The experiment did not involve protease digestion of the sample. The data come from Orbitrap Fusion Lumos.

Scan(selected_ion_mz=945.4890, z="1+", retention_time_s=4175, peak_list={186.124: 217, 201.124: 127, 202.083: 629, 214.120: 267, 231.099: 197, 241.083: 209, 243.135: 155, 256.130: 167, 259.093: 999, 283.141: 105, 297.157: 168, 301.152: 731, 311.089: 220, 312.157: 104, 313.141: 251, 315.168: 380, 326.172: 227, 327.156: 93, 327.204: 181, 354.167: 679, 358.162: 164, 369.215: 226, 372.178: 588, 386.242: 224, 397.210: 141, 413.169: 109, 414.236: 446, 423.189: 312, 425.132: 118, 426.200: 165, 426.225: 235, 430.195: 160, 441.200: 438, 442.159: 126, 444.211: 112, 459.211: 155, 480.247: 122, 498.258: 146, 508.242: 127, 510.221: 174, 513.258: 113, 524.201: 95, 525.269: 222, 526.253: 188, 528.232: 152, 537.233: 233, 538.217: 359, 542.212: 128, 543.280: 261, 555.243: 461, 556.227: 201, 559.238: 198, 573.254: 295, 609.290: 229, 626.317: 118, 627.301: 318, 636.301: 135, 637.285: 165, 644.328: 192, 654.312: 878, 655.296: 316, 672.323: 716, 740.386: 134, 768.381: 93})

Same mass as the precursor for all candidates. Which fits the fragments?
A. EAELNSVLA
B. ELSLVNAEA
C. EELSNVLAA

Candidate C. For the b and y ions, the match counts are 0 for A, 1 for B and 5 for C.

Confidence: 0.99
Interpreted peaks: 231.099 is a2, 259.093 is b2, 283.141 is SNV-18 internal, 297.157 is LSN-18 internal, 301.152 is SNV internal, 315.168 is LSN internal, 327.204 is NVL internal, 372.178 is b3, 414.236 is LSNV internal, 441.200 is b4-18, 444.211 is ELSN internal, 459.211 is b4, 555.243 is b5-18, 556.227 is b5-17, 573.254 is b5, 644.328 is a6, 654.312 is b6-18, 655.296 is b6-17, 672.323 is b6, 768.381 is b7-17